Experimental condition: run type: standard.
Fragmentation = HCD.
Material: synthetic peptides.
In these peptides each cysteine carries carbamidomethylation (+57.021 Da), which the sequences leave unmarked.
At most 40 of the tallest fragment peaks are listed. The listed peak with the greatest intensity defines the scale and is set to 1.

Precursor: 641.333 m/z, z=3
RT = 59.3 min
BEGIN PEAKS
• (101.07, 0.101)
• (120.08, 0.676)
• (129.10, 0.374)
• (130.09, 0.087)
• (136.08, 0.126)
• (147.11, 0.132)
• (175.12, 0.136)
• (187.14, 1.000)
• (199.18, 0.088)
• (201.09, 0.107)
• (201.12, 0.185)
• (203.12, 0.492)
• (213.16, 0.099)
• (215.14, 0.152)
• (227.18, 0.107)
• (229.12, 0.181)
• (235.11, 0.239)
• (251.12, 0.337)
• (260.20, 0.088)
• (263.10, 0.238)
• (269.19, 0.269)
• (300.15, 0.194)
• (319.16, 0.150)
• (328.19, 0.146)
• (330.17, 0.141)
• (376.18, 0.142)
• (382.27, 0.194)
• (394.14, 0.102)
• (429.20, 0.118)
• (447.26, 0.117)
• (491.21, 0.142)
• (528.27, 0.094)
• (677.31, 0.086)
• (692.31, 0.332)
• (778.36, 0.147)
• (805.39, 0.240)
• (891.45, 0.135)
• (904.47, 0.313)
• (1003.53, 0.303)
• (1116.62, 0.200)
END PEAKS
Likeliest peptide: FMDLAEVIVVIGGCDRK - strong
Modifications: only the fixed ones; Elemental formula: C84H140N22O25S2; Calculated mass: 1920.9801 Da; Order not shown by the fragments: F1-D3, L4-V7, G12-R16
Labelled peaks:
BEGIN PEAKS
• (101.07, 0.101) = n/a
• (120.08, 0.676) = imm(F)
• (129.10, 0.374) = y1-H2O
• (130.09, 0.087) = y1-NH3
• (136.08, 0.126) = n/a
• (147.11, 0.132) = y1
• (175.12, 0.136) = n/a
• (187.14, 1.000) = n/a
• (199.18, 0.088) = n/a
• (201.09, 0.107) = n/a
• (201.12, 0.185) = n/a
• (203.12, 0.492) = n/a
• (213.16, 0.099) = n/a
• (215.14, 0.152) = n/a
• (227.18, 0.107) = n/a
• (229.12, 0.181) = n/a
• (235.11, 0.239) = n/a
• (251.12, 0.337) = a2
• (260.20, 0.088) = n/a
• (263.10, 0.238) = n/a
• (269.19, 0.269) = n/a
• (300.15, 0.194) = internal DLA
• (319.16, 0.150) = n/a
• (328.19, 0.146) = n/a
• (330.17, 0.141) = n/a
• (376.18, 0.142) = n/a
• (382.27, 0.194) = n/a
• (394.14, 0.102) = b3
• (429.20, 0.118) = internal DLAE
• (447.26, 0.117) = n/a
• (491.21, 0.142) = n/a
• (528.27, 0.094) = n/a
• (677.31, 0.086) = n/a
• (692.31, 0.332) = y6
• (778.36, 0.147) = n/a
• (805.39, 0.240) = y7
• (891.45, 0.135) = n/a
• (904.47, 0.313) = y8
• (1003.53, 0.303) = y9
• (1116.62, 0.200) = y10
END PEAKS